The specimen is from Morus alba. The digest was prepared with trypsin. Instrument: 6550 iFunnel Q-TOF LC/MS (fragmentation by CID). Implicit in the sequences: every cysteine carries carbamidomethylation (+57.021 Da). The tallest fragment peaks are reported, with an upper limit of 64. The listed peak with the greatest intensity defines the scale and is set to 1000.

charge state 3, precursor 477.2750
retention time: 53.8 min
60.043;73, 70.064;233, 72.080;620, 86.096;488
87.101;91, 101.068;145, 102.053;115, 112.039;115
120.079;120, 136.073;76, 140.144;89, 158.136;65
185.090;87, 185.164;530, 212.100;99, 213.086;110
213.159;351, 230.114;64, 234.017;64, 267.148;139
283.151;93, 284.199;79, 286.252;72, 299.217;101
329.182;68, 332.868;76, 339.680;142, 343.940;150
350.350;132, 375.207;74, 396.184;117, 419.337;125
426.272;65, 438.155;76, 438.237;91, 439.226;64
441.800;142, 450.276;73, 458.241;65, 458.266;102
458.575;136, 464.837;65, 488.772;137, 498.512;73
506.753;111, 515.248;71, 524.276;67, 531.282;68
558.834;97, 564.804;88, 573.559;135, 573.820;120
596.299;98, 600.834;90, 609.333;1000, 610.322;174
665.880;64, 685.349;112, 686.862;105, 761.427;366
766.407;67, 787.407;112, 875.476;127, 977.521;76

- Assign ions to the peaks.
  immonium S (60.043), immonium P (70.064), immonium V (72.080), immonium L/I (86.096), immonium L/I+i (87.101), immonium F (120.079), a2 (185.164), int. NP (212.100), b2 (213.159), int. AAS (230.114), b3 (284.199), y7²⁺ (438.237), y3 (450.276), y10-H2O²⁺ (564.804), y10²⁺ (573.820), y11-NH3²⁺ (600.834), y11²⁺ (609.333), y12²⁺ (665.880), y6 (761.427), y7 (875.476)

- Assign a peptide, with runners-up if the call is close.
  #1 VIAASLNPVDFKR (confidence 95%)

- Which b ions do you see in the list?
  b2 and b3.

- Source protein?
  Quinone oxidoreductase-like protein (L484_020496, W9S0J5, Morus notabilis), residues 49 to 61.